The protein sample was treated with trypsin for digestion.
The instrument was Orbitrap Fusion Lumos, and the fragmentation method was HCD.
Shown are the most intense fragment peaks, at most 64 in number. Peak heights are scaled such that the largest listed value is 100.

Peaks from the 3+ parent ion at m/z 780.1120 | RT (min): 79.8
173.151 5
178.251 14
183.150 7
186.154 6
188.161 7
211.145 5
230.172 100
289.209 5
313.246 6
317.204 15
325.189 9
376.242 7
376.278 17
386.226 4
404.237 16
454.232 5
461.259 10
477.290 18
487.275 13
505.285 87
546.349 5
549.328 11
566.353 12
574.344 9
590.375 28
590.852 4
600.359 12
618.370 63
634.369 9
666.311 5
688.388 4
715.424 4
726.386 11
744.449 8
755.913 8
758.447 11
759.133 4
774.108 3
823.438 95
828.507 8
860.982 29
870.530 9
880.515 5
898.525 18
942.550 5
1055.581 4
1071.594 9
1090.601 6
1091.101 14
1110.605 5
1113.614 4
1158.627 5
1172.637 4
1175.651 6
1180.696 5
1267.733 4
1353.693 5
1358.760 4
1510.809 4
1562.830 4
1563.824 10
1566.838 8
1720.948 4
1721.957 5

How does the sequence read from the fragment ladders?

Precursor m/z 780.1120, charge 3+, neutral mass 2337.314 Da.

The y-ion series, read from the C-terminus, with a start of 19.018 (water plus a proton):
y1 376.278: +357.260 = K(+229.16)
y2 566.353: +190.075 = W(+3.99)
y3 726.386: +160.033 = C(+57.02)
y4 823.438: +97.052 = P
y5 1180.696: +357.258 = K(+229.16)
y6 1267.733: +87.037 = S
y8 1510.809: +243.076 = a gap (could be D + Q, or E + N, in either order)
y10 1720.948: +210.139 = a gap (could be L/I + P, in either order)
The whole peptide (MH+) lies 617.37 above the last y ion, matching a gap, not read here

b series, read from the N-terminus, beginning at a proton (1.007):
b1 317.204: +316.197 = S with the terminal +229.16
b2 404.237: +87.033 = S
b3 505.285: +101.048 = T
b4 618.370: +113.085 = L/I
b5 715.424: +97.054 = P
b6 828.507: +113.083 = L/I
b7 942.550: +114.043 = N
b8 1071.594: +129.044 = E
b9 1158.627: +87.033 = S

The peptide (+229.16)-SSTIPINESK(+229.16)PC(+57.02)W(+3.99)K(+229.16) is the match, with a theoretical mass of 2337.297 Da. The mass differences alone cannot distinguish L from I.

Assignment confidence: highly likely
Explained peaks: IP-CO internal 183.150, IP internal 211.145, tag ion 230.172, a1 289.209, b1 317.204, PIN internal 325.189, a2 376.242, y1 376.278, b2-H2O 386.226, b2 404.237, PINE internal 454.232, a3 477.290, b3-H2O 487.275, b3 505.285, y2-NH3 549.328, y2 566.353, ESK(+229.16) internal 574.344, a4 590.375, y5^2 590.852, b4-H2O 600.359, b4 618.370, y6^2 634.369, NESK(+229.16) internal 688.388, b5 715.424, y3 726.386, y8^2 755.913, b10^2 758.447, p-H2O^3 774.108, y4 823.438, b6 828.507, y10^2 860.982, PINESK(+229.16) internal 898.525, b7 942.550, b8 1071.594, b9 1158.627, y5 1180.696, y6 1267.733, y8 1510.809, y10 1720.948, y10+i 1721.957